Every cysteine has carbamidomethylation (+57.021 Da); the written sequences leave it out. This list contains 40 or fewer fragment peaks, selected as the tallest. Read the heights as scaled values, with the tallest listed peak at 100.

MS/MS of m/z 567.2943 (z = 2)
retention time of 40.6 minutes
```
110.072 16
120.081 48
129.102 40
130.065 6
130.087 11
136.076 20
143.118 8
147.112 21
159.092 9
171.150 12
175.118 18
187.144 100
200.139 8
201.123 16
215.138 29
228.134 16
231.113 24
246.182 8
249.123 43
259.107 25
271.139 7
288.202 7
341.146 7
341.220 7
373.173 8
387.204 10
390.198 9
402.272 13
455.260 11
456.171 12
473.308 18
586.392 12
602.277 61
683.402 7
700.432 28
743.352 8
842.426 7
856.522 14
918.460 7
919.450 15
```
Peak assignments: y1 = 147.11, y3 = 390.20, y5 = 602.28, y8 = 919.45, b2 = 215.14, y1-H2O = 129.10, y1-NH3 = 130.09, y3-NH3 = 373.17, a2 = 187.14, int. PDQ = 341.15, int. PDQD = 456.17, Imm-F = 120.08
Putative peptide: TLFGIPDQDK
Estimated probability: 0.70
Close rivals: another sequence or form, 0.30

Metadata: Proteolysis: trypsin. Fragmentation: HCD; instrument: Q Exactive.